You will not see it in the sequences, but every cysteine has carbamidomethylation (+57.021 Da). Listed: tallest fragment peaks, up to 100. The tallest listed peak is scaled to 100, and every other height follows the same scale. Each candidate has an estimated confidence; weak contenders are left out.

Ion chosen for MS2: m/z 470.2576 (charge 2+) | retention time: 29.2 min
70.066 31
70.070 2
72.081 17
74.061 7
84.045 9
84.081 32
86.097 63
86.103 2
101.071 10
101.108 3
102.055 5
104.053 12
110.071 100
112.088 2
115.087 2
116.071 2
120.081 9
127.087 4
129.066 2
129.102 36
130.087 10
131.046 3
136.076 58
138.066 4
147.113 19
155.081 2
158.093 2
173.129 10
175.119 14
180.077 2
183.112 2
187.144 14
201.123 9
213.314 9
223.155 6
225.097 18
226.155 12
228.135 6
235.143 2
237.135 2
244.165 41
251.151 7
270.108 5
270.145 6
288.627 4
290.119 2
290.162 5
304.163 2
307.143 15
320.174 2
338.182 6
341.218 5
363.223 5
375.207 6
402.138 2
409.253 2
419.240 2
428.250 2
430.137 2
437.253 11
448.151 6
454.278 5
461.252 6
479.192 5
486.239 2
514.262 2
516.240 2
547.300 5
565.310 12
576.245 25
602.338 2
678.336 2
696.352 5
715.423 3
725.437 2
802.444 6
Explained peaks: [(147.113, "y(1) +K"), (244.165, "y(2) +P"), (375.207, "y(3) +M"), (602.338, "y(5) +VQ"), (715.423, "y(6) +L"), (802.444, "y(7) +S"), (225.097, "b(2) +HS"), (338.182, "b(3) +L"), (437.253, "b(4) +V"), (565.310, "b(5) +Q"), (696.352, "b(6) +M"), (129.102, "y(1)-H2O"), (130.087, "y(1)-NH3"), (226.155, "y(2)-H2O"), (486.239, "y(4)-NH3"), (320.174, "b(3)-H2O"), (419.240, "b(4)-H2O"), (547.300, "b(5)-H2O"), (678.336, "b(6)-H2O"), (409.253, "a(4)"), (461.252, "parent-H2O^2+"), (173.129, "int. SL-CO"), (183.112, "int. SL-H2O"), (201.123, "int. SL"), (228.135, "int. VQ"), (341.218, "int. LVQ"), (428.250, "int. SLVQ"), (70.066, "imm P"), (72.081, "imm V"), (84.045, "imm Q-NH3"), (84.081, "imm K-NH3"), (86.097, "imm L/I"), (101.071, "imm Q"), (101.108, "imm K"), (104.053, "imm M"), (110.071, "imm H")]
Match: HSLVQMPK (high)
Formula: C41H70N12O11S
Error: -0.1 ppm
Intensity explained: 67%
Backbone bonds with an ion: 7 of 7
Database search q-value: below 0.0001
Protein: RRM domain-containing protein (DPMN_081978, A0A9D4BIB9)
Position in protein: 528-535
Precursor neutral mass: 938.501 Da

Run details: The biological source of the sample is Dreissena polymorpha. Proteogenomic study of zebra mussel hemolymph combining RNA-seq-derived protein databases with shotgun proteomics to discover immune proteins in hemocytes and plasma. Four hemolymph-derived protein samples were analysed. The digest was prepared with trypsin. The peptides were measured on Q Exactive.